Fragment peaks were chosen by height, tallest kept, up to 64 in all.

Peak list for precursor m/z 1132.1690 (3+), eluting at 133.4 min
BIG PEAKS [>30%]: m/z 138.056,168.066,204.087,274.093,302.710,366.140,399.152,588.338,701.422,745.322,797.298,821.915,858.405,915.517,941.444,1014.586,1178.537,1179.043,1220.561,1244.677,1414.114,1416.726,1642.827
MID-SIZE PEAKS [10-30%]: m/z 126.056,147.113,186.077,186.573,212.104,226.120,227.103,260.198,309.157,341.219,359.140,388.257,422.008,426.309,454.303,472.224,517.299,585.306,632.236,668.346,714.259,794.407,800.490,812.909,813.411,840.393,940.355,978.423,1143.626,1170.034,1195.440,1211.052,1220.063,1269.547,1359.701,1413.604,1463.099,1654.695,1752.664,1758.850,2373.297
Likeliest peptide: ASDPNM[Oxidation]LLT[Phospho]PQEEDDPEGDTEVDVIAEQLK (99%)
Elemental formula: C138H221N34O61PS
Precursor error: +4.6 ppm
Share of listed intensity explained: 60%
Cleavages seen: 18 of 29
Taxon: Homo sapiens
Residues the ladder does not order: A1-M6, P10-D15, P16-E17
What each peak is:
147.113 → y1
212.104 → PN internal
226.120 → PQ internal
227.103 → PE internal
260.198 → y2
359.140 → PNM[Oxidation] internal
388.257 → y3
399.152 → DPEG internal
472.224 → PNM[Oxidation]L internal
517.299 → y4
585.306 → PNM[Oxidation]LL internal
588.338 → y5
632.236 → b6
701.422 → y6
714.259 → PQEEDD internal
745.322 → b7
794.407 → b8-CH4SO
800.490 → y7
812.909 → y15-H2O²⁺
813.411 → y15-H2O²⁺ iso1
821.915 → y15²⁺
840.393 → b8-H2O
858.405 → b8
915.517 → y8
941.444 → b9-H3PO4
1014.586 → y9
1143.626 → y10
1170.034 → y21-NH3²⁺
1178.537 → y21²⁺
1220.063 → y22-H3PO4²⁺
1244.677 → y11
1359.701 → y12
1416.726 → y13
1642.827 → y15
1654.695 → b15-H3PO4
1752.664 → b15

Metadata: The sample originates from Homo sapiens. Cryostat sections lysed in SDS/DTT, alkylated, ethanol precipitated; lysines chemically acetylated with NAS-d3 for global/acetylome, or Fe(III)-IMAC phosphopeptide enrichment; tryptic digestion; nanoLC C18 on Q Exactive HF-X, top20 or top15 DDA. Experimental condition: material: brain tissue, perirhinal cortex; clinical group: Alzheimer's disease (Braak stage III-IV); extract: Fe(III)-IMAC phosphopeptide enrichment. Protease for the digest: trypsin. Precursor fragmentation: HCD.